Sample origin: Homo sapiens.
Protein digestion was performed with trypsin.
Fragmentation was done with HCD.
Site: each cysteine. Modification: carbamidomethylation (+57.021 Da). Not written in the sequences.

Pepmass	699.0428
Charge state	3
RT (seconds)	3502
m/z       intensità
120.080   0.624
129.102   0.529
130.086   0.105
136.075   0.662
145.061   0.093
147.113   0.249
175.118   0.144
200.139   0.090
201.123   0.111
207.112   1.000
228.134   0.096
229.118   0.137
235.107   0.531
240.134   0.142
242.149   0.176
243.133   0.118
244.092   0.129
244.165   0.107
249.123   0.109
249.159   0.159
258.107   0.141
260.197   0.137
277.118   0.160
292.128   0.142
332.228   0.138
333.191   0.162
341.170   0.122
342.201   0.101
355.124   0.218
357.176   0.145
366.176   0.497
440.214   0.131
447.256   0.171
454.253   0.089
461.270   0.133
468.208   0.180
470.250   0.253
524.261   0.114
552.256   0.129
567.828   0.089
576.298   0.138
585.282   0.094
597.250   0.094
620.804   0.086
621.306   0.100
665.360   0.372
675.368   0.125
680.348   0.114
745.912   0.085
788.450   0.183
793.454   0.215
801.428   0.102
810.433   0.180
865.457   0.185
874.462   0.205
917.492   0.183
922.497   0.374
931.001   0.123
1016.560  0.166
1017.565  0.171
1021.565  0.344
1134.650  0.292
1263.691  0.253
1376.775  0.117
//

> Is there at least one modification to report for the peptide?
Modifications to report: none.

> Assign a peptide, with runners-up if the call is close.
AYIQENLELVEKGFSNLK
Posterior probability: 99%
Also possible: -

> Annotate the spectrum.
147.11: y1
260.20: y2
461.27: y4
665.36: y6
793.45: y7
922.50: y8
1021.57: y9
1134.65: y10
567.83: y10^2
1263.69: y11
1376.78: y12
745.91: y13^2
810.43: y14^2
874.46: y15^2
931.00: y16^2
235.11: b2
129.10: y1-18
130.09: y1-17
801.43: y14-18^2
865.46: y15-18^2
207.11: a2
200.14: internal NL-28
201.12: internal VE-28
228.13: internal NL
229.12: internal VE
242.15: internal IQ
243.13: internal LE
244.09: internal EN
258.11: internal QE
292.13: internal GFS
333.19: internal KGF
342.20: internal ELV
357.18: internal ENL
120.08: immonium F
136.08: immonium Y

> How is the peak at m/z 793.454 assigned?
The peak at m/z 793.454 is assigned to y7, which represents the last 7 residues (KGFSNLK), charge 1+.

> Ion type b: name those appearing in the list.
b2.

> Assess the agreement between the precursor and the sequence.
The theoretical value, m/z 699.0405, yields a relative error of +3.3 ppm.